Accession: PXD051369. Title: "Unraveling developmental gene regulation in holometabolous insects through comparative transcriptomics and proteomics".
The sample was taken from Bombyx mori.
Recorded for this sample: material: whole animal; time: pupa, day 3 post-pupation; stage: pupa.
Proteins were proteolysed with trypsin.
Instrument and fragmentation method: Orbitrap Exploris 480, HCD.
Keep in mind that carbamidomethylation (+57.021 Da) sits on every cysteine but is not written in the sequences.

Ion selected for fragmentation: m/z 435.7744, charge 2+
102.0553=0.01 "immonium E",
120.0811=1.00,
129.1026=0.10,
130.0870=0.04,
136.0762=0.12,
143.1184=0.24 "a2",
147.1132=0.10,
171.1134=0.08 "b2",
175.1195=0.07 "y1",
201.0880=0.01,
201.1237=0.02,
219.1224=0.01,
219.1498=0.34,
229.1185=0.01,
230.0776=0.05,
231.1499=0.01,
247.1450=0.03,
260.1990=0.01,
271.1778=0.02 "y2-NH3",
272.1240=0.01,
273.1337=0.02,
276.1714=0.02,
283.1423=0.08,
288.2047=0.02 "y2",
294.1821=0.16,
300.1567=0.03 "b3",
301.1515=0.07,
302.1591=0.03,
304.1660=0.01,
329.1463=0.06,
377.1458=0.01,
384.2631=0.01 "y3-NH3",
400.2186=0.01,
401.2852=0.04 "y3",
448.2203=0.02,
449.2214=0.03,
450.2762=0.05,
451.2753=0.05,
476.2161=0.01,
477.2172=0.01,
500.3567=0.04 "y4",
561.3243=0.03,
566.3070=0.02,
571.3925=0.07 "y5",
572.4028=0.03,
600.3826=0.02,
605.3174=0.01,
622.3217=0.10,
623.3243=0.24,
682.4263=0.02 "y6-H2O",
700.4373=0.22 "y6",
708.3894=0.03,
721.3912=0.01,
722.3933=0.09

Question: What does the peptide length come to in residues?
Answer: Peptide length = 8 residues.

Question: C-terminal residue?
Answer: R (arginine).

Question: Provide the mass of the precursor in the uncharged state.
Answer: 869.534 Da = 2 × (m/z − 1.00728).

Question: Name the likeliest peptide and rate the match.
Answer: AVEAVLLR (99%)
Probable co-eluting peptide: FVGDGVFK (2+), giving y1 147.11, b2 247.15, y2 294.18, b3 304.17, b5 476.22, y6 622.32, y7 721.39